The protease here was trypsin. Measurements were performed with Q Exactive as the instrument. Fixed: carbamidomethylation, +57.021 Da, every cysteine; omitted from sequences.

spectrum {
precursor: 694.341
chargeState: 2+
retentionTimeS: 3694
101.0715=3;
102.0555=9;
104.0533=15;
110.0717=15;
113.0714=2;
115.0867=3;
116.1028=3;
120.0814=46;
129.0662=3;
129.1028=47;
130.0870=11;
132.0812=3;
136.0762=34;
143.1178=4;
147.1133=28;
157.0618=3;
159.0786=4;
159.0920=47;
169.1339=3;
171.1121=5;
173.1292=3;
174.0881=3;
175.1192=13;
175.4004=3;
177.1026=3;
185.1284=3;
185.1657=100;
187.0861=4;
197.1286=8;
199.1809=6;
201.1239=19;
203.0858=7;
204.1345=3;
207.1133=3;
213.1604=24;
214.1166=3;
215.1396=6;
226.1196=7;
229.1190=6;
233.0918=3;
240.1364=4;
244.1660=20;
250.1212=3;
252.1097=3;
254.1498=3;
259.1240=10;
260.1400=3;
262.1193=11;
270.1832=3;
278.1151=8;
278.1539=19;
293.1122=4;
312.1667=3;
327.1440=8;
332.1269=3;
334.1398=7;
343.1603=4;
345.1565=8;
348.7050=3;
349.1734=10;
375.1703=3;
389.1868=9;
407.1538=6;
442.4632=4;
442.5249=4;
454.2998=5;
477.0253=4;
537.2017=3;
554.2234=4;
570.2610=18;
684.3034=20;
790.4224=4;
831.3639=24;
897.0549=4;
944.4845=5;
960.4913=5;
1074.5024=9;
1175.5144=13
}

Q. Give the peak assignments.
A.
147.1133 y_1+ +K
278.1539 y_2+ +M
570.2610 y_4+ +YE
684.3034 y_5+ +N
1175.5144 y_9+
213.1604 b_2+ +VI
270.1832 b_3+ +G
129.1028 y_1-H2O+
130.0870 y_1-NH3+
389.1868 y_3-H2O+
334.1398 y_5-NH3++
185.1657 a_2+
143.1178 int. IG-CO
159.0786 int. GT
171.1121 int. IG
250.1212 int. NY-CO
262.1193 int. FN
278.1151 int. NY
293.1122 int. YE
327.1440 int. GTW-H2O
345.1565 int. GTW
407.1538 int. NYE
554.2234 int. FNYE
102.0555 imm(E)
104.0533 imm(M)
120.0814 imm(F)
136.0762 imm(Y)
159.0920 imm(W)

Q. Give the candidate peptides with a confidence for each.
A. VIGTWFNYEMK
Certainty: 99%
Not ruled out: none

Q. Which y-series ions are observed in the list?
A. y1, y2, y4, y5 and y9.

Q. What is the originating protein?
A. ABC transporter permease (FUT82_07555, A0A0B7GVT5, Treponema phagedenis), residues 122 to 132.